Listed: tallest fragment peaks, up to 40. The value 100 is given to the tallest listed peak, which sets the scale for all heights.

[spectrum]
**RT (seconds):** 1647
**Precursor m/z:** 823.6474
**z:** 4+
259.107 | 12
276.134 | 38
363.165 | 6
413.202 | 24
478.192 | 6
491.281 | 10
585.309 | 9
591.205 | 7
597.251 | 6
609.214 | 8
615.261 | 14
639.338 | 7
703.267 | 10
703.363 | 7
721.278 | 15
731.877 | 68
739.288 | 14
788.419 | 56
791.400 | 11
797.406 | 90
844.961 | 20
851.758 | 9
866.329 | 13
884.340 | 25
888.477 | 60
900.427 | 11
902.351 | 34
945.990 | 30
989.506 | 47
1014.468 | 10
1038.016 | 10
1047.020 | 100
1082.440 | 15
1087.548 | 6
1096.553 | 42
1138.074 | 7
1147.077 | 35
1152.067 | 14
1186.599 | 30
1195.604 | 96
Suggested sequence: FQSDSSSYPTVDSN[+0.9840]SLLGQSRLETAESKEK
Estimated confidence: 0.99
Competing matches: none
Mods: deamidation on N14; Molecular formula: C138H219N37O56; Theoretical neutral mass: 3290.5426 Da; Precursor mass error: +5.4 ppm; Share of listed intensity explained: 90%; Bonds covered: 17 of 29; Species: Homo sapiens; Neutral mass: 3290.560 Da
Explained peaks:
491.28  y4
639.34  y11^2
703.36  y12^2
731.88  y13^2
788.42  y14^2
844.96  y15^2
888.48  y16^2
945.99  y17^2
989.51  y18^2
1047.02  y19^2
1096.55  y20^2
1147.08  y21^2
1195.60  y22^2
797.41  y22^3
851.76  y23^3
276.13  b2
363.17  b3
478.19  b4
739.29  b7
902.35  b8
1038.02  y19-H2O^2
1087.55  y20-H2O^2
1138.07  y21-H2O^2
1186.60  y22-H2O^2
259.11  b2-NH3
721.28  b7-H2O
884.34  b8-H2O
1082.44  b10-H2O
413.20  int PTVD
615.26  int PTVDSN[+0.9840]

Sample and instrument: The biological material was derived from Homo sapiens. The sample: strain: HEK293T; material: cells. The proteins had been digested by trypsin. Precursor fragmentation: HCD.